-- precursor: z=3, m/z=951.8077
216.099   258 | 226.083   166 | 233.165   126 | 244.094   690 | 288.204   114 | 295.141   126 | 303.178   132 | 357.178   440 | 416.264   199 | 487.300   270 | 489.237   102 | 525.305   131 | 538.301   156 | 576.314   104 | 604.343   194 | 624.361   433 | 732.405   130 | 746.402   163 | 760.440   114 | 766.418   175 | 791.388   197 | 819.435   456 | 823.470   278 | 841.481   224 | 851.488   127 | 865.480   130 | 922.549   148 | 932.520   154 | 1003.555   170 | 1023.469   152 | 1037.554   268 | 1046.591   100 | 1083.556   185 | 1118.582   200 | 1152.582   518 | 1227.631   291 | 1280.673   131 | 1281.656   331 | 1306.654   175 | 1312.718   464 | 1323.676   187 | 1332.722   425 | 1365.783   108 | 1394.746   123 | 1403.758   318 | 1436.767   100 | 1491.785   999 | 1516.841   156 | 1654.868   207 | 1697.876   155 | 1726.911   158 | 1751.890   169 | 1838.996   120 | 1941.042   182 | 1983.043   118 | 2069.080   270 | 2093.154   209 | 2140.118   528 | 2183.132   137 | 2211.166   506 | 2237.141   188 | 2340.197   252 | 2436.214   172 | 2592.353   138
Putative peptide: no confident match
Observed mass: 2852.401 Da

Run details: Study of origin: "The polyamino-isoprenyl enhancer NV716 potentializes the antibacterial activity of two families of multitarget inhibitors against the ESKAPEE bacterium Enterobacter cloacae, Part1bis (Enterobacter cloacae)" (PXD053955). Species: Enterobacter cloacae. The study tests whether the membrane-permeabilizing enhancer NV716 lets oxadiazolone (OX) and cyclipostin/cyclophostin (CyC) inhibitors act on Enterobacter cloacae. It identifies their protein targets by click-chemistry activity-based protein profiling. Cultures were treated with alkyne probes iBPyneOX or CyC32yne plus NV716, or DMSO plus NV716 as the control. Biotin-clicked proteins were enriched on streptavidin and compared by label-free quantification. Cells treated overnight with probe plus NV716 were bead-lysed, clicked to desthiobiotin-PEG3-azide and enriched on streptavidin. Proteins ran briefly into a NuPAGE gel and were trypsin digested. LC-MS/MS ran on a Q Exactive Plus with HCD, label-free quantification. Recorded for this sample: strain: ATCC 23355; material: cell lysate; extract: streptavidin enrichment of click-labelled proteins. Enzyme: trypsin. The spectra were recorded on Q Exactive Plus. The peak lists were processed by MaxQuant, which moves fragments of known charge to their 1+ m/z.